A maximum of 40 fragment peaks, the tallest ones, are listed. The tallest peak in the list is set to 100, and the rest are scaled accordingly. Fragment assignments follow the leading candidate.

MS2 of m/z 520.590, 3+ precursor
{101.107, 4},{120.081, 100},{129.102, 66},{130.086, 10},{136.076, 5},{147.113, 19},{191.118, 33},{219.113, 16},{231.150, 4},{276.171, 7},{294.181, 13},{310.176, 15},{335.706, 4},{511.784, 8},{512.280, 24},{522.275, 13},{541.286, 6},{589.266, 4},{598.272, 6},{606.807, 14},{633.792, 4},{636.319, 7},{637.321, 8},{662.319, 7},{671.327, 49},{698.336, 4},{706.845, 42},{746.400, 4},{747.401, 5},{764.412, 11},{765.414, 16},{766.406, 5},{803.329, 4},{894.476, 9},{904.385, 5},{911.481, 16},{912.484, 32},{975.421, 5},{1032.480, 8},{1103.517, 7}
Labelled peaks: K immonium at 101.107 | F immonium at 120.081 | y(1)-H2O at 129.102 | y(1)-NH3 at 130.086 | Y immonium at 136.076 | y(1) at 147.113 | a(2) at 191.118 | b(2) at 219.113 | y(2) at 310.176 | y(9)²⁺ at 541.286 | y(10)²⁺ at 606.807 | y(11)-H2O²⁺ at 662.319 | y(11)²⁺ at 671.327 | y(12)-NH3²⁺ at 698.336 | y(12)²⁺ at 706.845
Proposed peptide: FAEMAREDATKYK - 99%
Modifications: none
Calculated monoisotopic mass: 1558.7450 Da
Matched intensity: 63%
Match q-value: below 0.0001
Organism: Akkermansia muciniphila
Likely co-fragmented peptide: KFKNPMFK/2 at m/z 520.29, with b(2) at 276.171 | y(2) at 294.181 | y(4) at 522.275 | y(5) at 636.319 | b(6) at 746.400 | y(6) at 764.412 | y(7) at 911.481

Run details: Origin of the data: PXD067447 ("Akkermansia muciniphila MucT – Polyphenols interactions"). This sample is of Akkermansia muciniphila ATCC BAA-835 origin. Recorded for this sample: strain: MucT (ATCC BAA-835); material: cells; medium: basal medium; treatment: vehicle control; time: 12 h. Peptides were generated by digestion with trypsin. Run on Orbitrap Exploris 480, fragmented with HCD.